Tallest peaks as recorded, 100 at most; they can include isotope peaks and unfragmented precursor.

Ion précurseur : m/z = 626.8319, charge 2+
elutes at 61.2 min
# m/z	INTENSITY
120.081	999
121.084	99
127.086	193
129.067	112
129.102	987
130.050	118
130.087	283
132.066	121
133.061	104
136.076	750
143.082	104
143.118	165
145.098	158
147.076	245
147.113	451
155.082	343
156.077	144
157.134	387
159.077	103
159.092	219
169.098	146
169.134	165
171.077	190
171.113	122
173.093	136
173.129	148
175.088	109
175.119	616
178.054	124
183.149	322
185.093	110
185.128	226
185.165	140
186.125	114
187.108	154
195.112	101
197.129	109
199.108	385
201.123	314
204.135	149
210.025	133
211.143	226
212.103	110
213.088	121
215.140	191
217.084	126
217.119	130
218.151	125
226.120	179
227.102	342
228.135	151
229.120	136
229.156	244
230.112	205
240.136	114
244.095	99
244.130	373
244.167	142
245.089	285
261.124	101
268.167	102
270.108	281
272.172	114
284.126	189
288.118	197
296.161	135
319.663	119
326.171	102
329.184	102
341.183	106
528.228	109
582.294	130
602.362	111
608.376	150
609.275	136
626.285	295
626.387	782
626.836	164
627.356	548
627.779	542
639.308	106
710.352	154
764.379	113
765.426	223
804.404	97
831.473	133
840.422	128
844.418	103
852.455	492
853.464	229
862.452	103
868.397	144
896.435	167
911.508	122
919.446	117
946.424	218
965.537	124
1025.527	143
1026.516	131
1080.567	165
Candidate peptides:
1) ATDLSYTNLVR (confidence 99%)
Calculated monoisotopic mass: 1251.6459 Da; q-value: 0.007; Stretches of unproven order: A1-T2, T7-V10
Annotation: 175.119: y(1)+; 602.362: y(5)+; 765.426: y(6)+; 852.455: y(7)+; 965.537: y(8)+; 1080.567: y(9)+; 173.093: b(2)+; 288.118: b(3)+; 155.082: b(2)-H2O+; 270.108: b(3)-H2O+; 145.098: a(2)+; 136.076: imm(Y); 853.464: y(7)+ 13C

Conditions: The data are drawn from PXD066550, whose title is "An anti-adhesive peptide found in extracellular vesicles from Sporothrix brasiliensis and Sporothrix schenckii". Material from Sporothrix sp. was analysed. Extracellular vesicles were isolated from two sporotrichosis agents, Sporothrix brasiliensis and Sporothrix schenckii, grown on solid medium, and their protein cargo was characterised by label-free proteomics to find shared and species-specific components. Three biological replicates per species were run, mostly in technical duplicate. Digestion: trypsin. Peptides were fragmented with HCD and the spectra were recorded on Orbitrap Exploris 480.